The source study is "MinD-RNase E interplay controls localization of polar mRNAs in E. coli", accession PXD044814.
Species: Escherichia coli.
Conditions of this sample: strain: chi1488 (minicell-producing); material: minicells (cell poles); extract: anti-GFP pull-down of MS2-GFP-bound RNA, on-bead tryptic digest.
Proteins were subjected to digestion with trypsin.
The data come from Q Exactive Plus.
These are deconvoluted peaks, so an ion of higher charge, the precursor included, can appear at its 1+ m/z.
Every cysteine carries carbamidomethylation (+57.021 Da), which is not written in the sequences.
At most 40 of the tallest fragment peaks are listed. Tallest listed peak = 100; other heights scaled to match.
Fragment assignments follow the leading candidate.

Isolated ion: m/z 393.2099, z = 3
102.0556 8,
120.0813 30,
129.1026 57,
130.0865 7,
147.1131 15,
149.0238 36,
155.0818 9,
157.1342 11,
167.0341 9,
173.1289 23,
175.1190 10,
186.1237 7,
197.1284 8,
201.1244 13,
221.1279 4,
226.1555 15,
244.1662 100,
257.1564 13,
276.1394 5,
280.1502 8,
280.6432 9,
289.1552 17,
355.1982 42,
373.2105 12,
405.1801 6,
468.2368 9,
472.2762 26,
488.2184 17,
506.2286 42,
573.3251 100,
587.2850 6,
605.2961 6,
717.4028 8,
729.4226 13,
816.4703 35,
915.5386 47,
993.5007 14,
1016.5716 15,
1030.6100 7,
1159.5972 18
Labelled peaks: 147.1131: y1 +K, 244.1662: y2 +P, 373.2105: y3 +E, 472.2762: y4 +V, 573.3251: y5 +T, 276.1394: b2 +M[Oxidation]K, 405.1801: b3 +E, 506.2286: b4 +T, 605.2961: b5 +V, 129.1026: y1-H2O, 130.0865: y1-NH3, 226.1555: y2-H2O, 355.1982: y3-H2O, 488.2184: b4-H2O, 587.2850: b5-H2O, 173.1289: internal-TV-CO, 201.1244: internal-TV, 102.0556: imm(E)
Likeliest peptide: M[Oxidation]KETVTVEPK, confident
Mods: oxidation on M1
Elemental formula: C50H88N12O18S
Calculated monoisotopic mass: 1176.6060 Da
Precursor mass error: +1.6 ppm
Explained intensity: 60%
Source protein: Uridine kinase (udk, P0A8F6)
Residues: 103-112
Species: Escherichia coli
Stretches of unproven order: M1-K2